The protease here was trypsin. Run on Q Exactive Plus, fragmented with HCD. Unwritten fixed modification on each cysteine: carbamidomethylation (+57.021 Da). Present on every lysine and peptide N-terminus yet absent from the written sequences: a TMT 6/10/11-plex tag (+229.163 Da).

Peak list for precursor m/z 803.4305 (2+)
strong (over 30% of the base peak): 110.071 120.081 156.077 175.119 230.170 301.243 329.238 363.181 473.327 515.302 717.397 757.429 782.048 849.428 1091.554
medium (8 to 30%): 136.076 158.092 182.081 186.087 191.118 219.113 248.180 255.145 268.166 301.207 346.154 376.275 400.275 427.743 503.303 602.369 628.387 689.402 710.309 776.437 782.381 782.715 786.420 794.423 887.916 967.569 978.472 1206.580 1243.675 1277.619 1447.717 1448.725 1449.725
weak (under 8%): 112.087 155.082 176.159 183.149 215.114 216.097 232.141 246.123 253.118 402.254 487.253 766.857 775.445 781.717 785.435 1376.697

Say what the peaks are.
175.119: y1 +R; 232.141: y2 +G; 363.181: y3 +M; 849.428: y7; 978.472: y8 +E; 1091.554: y9 +I; 1206.580: y10 +D; 1277.619: y11 +A; 329.238: b1 +V; 400.275: b2 +A; 515.302: b3 +D; 628.387: b4 +I; 757.429: b5 +E; 967.569: b7 +PL; 1243.675: b9 +FE; 158.092: y1-NH3; 215.114: y2-NH3; 346.154: y3-NH3; 301.243: a1; 794.423: prec-H2O 2+; 487.253: internal EPLF; 112.087: imm(R-NH3); 120.081: imm(F); 230.170: intact tag

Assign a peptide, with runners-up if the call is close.
* VADIEPLFEMGR (very high, 99%)

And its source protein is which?
DUF4392 domain-containing protein (DQK91_14720, A0A6P1ZDL1), residues 198 to 209; it is shared, with other genes numbering 1.

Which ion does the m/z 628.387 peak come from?
At m/z 628.387 the ion is b4, which denotes the first 4 residues (VADI), charge 1+.

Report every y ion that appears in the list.
y1, y2, y3, y7, y8, y9, y10 and y11.

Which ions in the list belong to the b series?
b1, b2, b3, b4, b5, b7 and b9.